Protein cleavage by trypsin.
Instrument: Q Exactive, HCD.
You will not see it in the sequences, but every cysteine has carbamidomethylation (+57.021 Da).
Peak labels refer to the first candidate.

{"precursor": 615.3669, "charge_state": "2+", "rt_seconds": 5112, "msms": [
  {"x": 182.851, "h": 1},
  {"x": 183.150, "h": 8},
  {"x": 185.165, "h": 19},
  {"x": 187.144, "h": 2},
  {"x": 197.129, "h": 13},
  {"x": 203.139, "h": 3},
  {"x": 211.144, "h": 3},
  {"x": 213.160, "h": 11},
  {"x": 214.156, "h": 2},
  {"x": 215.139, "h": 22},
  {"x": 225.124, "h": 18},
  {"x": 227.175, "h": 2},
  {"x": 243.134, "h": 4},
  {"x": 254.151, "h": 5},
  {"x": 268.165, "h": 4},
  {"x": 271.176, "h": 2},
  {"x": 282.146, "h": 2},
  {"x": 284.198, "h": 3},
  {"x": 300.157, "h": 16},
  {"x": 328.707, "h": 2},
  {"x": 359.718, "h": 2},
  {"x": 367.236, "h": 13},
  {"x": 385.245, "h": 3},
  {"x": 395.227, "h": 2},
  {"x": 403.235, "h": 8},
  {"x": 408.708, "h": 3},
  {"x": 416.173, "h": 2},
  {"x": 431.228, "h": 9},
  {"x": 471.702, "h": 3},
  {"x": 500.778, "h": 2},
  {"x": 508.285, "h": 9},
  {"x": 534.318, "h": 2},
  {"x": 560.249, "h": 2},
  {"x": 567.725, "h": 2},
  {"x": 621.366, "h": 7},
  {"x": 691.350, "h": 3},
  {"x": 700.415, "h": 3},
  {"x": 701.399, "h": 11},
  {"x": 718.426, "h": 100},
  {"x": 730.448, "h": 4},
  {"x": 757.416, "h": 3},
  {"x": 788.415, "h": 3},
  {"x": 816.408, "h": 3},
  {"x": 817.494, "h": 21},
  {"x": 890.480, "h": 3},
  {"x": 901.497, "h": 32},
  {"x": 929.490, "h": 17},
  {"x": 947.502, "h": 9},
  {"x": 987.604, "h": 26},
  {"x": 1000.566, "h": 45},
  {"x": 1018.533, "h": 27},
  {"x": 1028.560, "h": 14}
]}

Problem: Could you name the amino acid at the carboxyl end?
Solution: Arginine [R].

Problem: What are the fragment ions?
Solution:
183.15 → internal PL-CO
185.17 → internal LV-CO
197.13 → internal VP
211.14 → internal PL
213.16 → internal LV
215.14 → a2
225.12 → b2-H2O
243.13 → b2
268.17 → internal PLG
271.18 → y2-NH3
282.15 → b3-H2O
284.20 → internal LGL
300.16 → b3
359.72 → y6^2
367.24 → internal GLVP
395.23 → b4-H2O
431.23 → internal PLGY
508.29 → y4
621.37 → y5
701.40 → y6-NH3
718.43 → y6
817.49 → y7
987.60 → y9

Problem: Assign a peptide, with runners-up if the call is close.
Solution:
1. ELGLVPLGYLR 0.99

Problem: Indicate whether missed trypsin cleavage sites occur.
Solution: Missed sites: 0.

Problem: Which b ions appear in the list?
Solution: b2 and b3.

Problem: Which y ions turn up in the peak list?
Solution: y4, y5, y6, y7 and y9.